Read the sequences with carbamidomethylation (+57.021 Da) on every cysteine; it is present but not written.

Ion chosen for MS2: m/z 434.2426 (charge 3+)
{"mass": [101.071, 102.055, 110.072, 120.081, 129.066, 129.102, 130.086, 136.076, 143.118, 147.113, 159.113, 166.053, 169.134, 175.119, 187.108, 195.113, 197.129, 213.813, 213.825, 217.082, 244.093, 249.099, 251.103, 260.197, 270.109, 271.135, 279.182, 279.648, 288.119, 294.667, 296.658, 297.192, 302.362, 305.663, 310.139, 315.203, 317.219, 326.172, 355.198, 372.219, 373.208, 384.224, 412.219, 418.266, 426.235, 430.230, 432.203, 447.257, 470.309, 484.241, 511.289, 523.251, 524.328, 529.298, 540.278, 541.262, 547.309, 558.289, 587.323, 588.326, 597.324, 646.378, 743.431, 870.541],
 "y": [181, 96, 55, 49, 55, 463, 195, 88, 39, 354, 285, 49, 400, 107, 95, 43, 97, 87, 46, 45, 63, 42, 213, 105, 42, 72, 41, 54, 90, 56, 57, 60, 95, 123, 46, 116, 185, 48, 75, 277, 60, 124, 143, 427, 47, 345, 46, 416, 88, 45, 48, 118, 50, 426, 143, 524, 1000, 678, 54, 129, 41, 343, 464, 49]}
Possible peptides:
* KSVDQPVQ[+0.9840]TGLK: 99%
Mods: deamidation on Q8 | Molecular formula: C56H97N15O20 | Calculated monoisotopic mass: 1299.7034 Da | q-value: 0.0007 | From protein: ATP synthase subunit alpha 2 (atpA2, Q5ZR99) | Protein positions: 144-155 | Species: Legionella pneumophila | Neutral mass: 1299.706 Da | Stretches of unproven order: K1-V3
Peak annotations: 547.31 (y5) | 558.29 (b5) | 541.26 (b5-NH3) | 743.43 (y7) | 129.10 (y1-H2O) | 418.27 (y4) | 529.30 (y5-H2O) | 169.13 (int PV-CO) | 147.11 (y1) | 430.23 (b4) | 646.38 (y6) | 159.11 (y3(2+)) | 372.22 (y7(2+)) | 130.09 (y1-NH3) | 317.22 (y3) | 101.07 (imm(Q)) | 540.28 (b5-H2O) | 412.22 (b4-H2O) | 315.20 (b3) | 260.20 (y2) | 197.13 (int PV) | 187.11 (int SV) | 288.12 (int Q[+0.9840]TG) | 271.14 (b5-NH3(2+)) | 244.09 (int DQ) | 297.19 (b3-H2O) | 279.65 (b5(2+)) | 326.17 (int PVQ[+0.9840]) | 484.24 (b9-NH3(2+)) | 270.11 (int Q[+0.9840]TG-H2O) | 597.32 (int PVQ[+0.9840]TGL)

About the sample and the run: Sample source (organism): Legionella pneumophila. Protein digestion was performed with trypsin. MS instrument: Q Exactive | fragmentation: HCD.